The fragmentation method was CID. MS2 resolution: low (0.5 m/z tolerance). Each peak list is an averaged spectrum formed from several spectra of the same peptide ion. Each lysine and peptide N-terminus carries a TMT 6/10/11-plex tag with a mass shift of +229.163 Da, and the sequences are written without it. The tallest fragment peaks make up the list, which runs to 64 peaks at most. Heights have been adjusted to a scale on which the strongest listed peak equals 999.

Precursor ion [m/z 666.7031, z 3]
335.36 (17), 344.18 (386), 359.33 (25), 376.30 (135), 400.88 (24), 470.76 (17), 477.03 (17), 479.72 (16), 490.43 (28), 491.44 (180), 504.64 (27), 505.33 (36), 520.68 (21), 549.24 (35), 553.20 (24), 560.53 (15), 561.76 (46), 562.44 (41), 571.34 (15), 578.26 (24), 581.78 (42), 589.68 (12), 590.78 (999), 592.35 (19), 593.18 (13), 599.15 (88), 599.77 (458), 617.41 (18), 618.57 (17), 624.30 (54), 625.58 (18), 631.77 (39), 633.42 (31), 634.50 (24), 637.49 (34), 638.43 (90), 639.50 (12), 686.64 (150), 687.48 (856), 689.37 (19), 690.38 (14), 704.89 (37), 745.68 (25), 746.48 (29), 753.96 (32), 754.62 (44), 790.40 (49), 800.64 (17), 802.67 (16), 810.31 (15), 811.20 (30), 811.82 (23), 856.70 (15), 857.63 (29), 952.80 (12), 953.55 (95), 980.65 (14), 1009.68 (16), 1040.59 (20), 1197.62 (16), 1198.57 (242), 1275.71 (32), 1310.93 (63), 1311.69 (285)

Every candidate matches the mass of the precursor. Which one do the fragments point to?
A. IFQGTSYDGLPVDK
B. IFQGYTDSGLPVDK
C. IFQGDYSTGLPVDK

IFQGDYSTGLPVDK (C). b and y ions matched: 14 for A, 14 for B and 18 for C.

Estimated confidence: near certain, 99%
Matched peaks: y1 at 376.30, y2 at 491.44, y4 at 687.48, y4^2 at 344.18, y5^2 at 400.88, y6 at 857.63, b2 at 490.43, b5 at 790.40, b6 at 953.55, b7 at 1040.59, b9 at 1198.57, b9^2 at 599.77, b10 at 1311.69, b11^2 at 704.89, b12^2 at 754.62, y1-NH3 at 359.33, b8-H2O^2 at 562.44, b9-H2O^2 at 590.78